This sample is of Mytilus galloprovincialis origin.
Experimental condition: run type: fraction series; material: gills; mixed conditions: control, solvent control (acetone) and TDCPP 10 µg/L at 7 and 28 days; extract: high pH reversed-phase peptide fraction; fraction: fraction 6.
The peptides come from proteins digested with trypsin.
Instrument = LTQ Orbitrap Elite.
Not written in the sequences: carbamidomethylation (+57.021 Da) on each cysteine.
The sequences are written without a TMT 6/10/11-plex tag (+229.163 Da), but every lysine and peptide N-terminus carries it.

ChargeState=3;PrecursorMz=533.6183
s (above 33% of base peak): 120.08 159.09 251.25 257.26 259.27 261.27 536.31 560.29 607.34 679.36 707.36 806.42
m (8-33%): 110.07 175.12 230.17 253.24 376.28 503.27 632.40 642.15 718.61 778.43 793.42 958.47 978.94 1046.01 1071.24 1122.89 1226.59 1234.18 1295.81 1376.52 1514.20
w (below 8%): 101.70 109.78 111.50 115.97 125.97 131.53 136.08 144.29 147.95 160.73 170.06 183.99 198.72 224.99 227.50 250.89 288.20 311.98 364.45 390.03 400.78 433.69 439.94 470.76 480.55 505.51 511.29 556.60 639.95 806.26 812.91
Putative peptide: SEGGFVWACK
How sure: 99%
Modified residues: only the fixed ones | Chemical formula: C67[13C]8H113N15[15N]2O19S | Precursor mass error: +0.1 ppm | Matched intensity: 51% | Bonds covered: 7 of 9 | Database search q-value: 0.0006 | Source protein: isocitrate dehydrogenase (NADP(+)) (MGAL_10B082744, A0A8B6C864) | Location: 285-294 | Taxon: Mytilus galloprovincialis | Residues the ladder does not order: S1-G3
Peak identities: 159.09 -> immonium W, 707.36 -> b5, 679.36 -> a5, 536.31 -> y2, 607.34 -> y3, 560.29 -> b4, 120.08 -> immonium F, 806.42 -> b6, 230.17 -> tag ion, 376.28 -> y1, 793.42 -> y4, 503.27 -> b3, 778.43 -> a6